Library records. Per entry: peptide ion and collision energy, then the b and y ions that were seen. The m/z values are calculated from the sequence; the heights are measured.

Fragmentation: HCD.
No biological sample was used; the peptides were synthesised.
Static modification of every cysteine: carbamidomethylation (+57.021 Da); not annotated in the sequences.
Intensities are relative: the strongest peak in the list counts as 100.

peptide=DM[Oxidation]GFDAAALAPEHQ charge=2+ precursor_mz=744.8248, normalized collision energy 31
147.076 = 3 y1
263.070 = 35 b2
284.135 = 39 y2
320.091 = 31 b3
413.178 = 4 y3
467.159 = 8 b4
510.231 = 100 y4
581.268 = 45 y5
582.186 = 6 b5
653.224 = 5 b6
694.352 = 18 y6
724.261 = 5 b7
765.389 = 27 y7
795.298 = 6 b8
836.426 = 21 y8
907.463 = 13 y9
1022.490 = 20 y10
1169.559 = 3 y11
1226.580 = 13 y12

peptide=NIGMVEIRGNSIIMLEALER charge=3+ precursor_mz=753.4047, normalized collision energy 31
175.119 = 7 y1
228.134 = 24 b2
285.156 = 12 b3
304.162 = 2 y2
416.196 = 3 b4
417.246 = 2 y3
488.283 = 7 y4
586.298 = 4 b11^2
617.325 = 9 y5
730.409 = 10 y6
751.411 = 2 y13^2
807.953 = 9 y14^2
861.450 = 13 y7
872.475 = 13 y15^2
913.492 = 1 b8
922.009 = 20 y16^2
974.534 = 11 y8
987.529 = 14 y17^2
1016.040 = 100 y18^2
1087.618 = 1 y9
1174.650 = 1 y10
1284.673 = 3 b12
1345.714 = 1 y12
1397.757 = 1 b13

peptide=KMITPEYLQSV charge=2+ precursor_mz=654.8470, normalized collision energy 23
118.086 = 11 y1
205.118 = 83 y2
260.143 = 3 b2
333.177 = 22 y3
373.227 = 22 b3
432.220 = 8 b7^2
446.261 = 7 y4
474.274 = 57 b4
488.762 = 16 b8^2
552.792 = 21 b9^2
596.308 = 37 b10^2
609.324 = 5 y5
700.370 = 19 b6
835.420 = 52 y7
863.433 = 43 b7
936.467 = 17 y8
976.517 = 61 b8
1104.576 = 100 b9
1191.608 = 10 b10

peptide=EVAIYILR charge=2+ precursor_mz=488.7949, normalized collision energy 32
175.119 = 15 y1
229.118 = 15 b2
282.679 = 1 y4^2
288.203 = 11 y2
300.155 = 8 b3
339.221 = 2 y5^2
401.287 = 21 y3
564.350 = 100 y4
677.434 = 26 y5
748.472 = 69 y6
847.540 = 2 y7

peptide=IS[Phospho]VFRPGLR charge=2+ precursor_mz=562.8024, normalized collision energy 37
175.119 = 86 y1
221.642 = 2 y4^2
288.203 = 2 y2
299.693 = 5 y5^2
345.224 = 3 y3
373.227 = 8 y6^2
422.761 = 17 y7^2
442.277 = 100 y4
598.378 = 2 y5
745.447 = 4 y6

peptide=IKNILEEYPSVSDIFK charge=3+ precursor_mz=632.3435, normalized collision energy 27
147.113 = 4 y1
294.181 = 3 y2
356.229 = 5 b3
407.265 = 4 y3
420.745 = 3 b7^2
446.742 = 100 y8^2
469.313 = 4 b4
502.277 = 2 b8^2
522.292 = 2 y4
528.274 = 8 y9^2
582.397 = 5 b5
609.324 = 10 y5
708.393 = 14 y6
711.440 = 10 b6
795.425 = 26 y7
840.483 = 60 b7
891.470 = 5 y15^2
892.477 = 88 y8
1003.546 = 32 b8
1055.541 = 3 y9

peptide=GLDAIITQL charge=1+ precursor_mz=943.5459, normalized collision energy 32
171.113 = 7 b2
260.160 = 10 y2
286.140 = 34 b3
357.177 = 100 b4
361.208 = 9 y3
470.261 = 63 b5
474.292 = 3 y4
583.345 = 8 b6
684.393 = 3 b7

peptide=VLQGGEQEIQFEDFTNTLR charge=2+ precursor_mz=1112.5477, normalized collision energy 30
175.119 = 28 y1
213.160 = 25 b2
288.203 = 13 y2
341.218 = 17 b3
389.251 = 16 y3
398.240 = 4 b4
455.261 = 2 b5
503.294 = 21 y4
584.304 = 12 b6
604.341 = 34 y5
712.362 = 13 b7
751.410 = 68 y6
841.405 = 25 b8
866.437 = 53 y7
942.442 = 3 y16^2
954.489 = 14 b9
995.479 = 60 y8
1006.471 = 3 y17^2
1142.548 = 91 y9
1270.606 = 100 y10
1383.690 = 59 y11
1512.733 = 26 y12
1640.792 = 17 y13
1769.834 = 3 y14
1826.856 = 7 y15
1883.877 = 11 y16

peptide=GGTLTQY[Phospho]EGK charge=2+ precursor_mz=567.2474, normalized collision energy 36
115.050 = 3 b2
147.113 = 12 y1
204.134 = 28 y2
216.098 = 45 b3
329.182 = 2 b4
333.177 = 13 y3
352.636 = 1 y5^2
403.160 = 4 y6^2
430.230 = 3 b5
576.207 = 56 y4
704.265 = 16 y5
805.313 = 100 y6
918.397 = 12 y7

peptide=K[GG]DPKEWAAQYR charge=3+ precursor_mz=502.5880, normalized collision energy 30
175.119 = 5 y1
269.143 = 3 y4^2
304.661 = 2 y5^2
338.182 = 8 y2
358.172 = 14 b2
397.701 = 2 y6^2
449.725 = 2 b6^2
466.241 = 20 y3
485.243 = 3 b7^2
526.270 = 11 y8^2
537.278 = 53 y4
574.796 = 100 y9^2
583.320 = 1 b4
608.315 = 45 y5
632.309 = 6 y10^2
712.362 = 4 b5
794.394 = 26 y6
898.442 = 1 b6
923.437 = 27 y7
1051.532 = 3 y8
1148.585 = 5 y9